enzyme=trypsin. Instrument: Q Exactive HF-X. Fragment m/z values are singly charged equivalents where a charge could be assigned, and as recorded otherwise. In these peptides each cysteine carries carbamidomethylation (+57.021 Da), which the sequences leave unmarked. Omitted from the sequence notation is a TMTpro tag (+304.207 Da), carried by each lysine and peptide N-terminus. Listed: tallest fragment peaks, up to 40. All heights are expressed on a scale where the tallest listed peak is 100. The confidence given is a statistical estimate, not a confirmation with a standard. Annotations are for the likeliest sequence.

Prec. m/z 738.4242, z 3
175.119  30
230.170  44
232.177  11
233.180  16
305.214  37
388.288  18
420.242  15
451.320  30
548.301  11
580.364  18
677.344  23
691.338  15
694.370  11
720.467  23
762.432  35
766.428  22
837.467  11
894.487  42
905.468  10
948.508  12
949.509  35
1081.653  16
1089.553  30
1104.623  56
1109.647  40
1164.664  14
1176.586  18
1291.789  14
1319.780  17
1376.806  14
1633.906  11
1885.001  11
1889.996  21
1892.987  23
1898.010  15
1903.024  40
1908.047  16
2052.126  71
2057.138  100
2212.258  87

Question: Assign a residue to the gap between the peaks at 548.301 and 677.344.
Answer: The residue matching the gap of 129.043 is glutamate (E), residue mass 129.043.

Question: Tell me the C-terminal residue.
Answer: Lysine (K)

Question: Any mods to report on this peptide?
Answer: Modifications to report: none.

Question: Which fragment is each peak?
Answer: 451.320: y1 +K; 580.364: y2 +E; 766.428: y4 +GE; 837.467: y5 +A; 894.487: y6 +G; 1104.623: y8 +PI; 548.301: b3 +GGE; 677.344: b4 +E; 1109.647: b5 +K; 1319.780: b7 +PI; 1376.806: b8 +G; 1633.906: b11 +AGE; 1081.653: a5; 1291.789: a7; 305.214: intact tag

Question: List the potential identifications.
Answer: GGEEKPIGAGEEK, probability 99%

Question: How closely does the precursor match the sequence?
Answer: Calculation gives m/z 738.4246, hence an error of -0.6 ppm.

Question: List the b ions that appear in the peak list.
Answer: b3, b4, b5, b7, b8 and b11.

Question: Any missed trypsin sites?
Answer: There are none.